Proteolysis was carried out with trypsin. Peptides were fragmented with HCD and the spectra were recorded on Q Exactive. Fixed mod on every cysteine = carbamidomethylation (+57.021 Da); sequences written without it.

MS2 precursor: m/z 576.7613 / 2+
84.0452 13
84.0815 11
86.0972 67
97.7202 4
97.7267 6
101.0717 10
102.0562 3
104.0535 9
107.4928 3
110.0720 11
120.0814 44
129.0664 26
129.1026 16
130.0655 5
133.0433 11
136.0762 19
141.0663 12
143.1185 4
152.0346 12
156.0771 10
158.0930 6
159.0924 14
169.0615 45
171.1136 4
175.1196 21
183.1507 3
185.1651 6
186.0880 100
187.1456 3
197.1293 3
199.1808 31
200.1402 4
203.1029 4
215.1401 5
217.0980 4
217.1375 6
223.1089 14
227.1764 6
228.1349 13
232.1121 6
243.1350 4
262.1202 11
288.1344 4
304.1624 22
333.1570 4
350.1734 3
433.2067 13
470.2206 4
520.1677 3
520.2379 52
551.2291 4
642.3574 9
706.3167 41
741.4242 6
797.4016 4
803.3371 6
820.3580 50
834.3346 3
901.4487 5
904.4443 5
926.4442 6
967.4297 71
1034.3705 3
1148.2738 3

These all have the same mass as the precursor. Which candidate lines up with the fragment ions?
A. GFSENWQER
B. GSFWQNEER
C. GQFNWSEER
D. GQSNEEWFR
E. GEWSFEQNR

Answer: C, GQFNWSEER. Matched b and y ion counts: 2 for A, 3 for B, 9 for C, 3 for D and 1 for E.

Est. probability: 99%
Annotation:
- 84.0452: Imm-E-H2O
- 101.0717: Imm-Q
- 102.0562: Imm-E
- 120.0814: Imm-F
- 158.0930: a2
- 159.0924: Imm-W
- 169.0615: b2-NH3
- 175.1196: y1
- 186.0880: b2
- 262.1202: int(FN)
- 304.1624: y2
- 333.1570: b3
- 433.2067: y3
- 520.2379: y4
- 706.3167: y5
- 803.3371: y6-NH3
- 820.3580: y6
- 967.4297: y7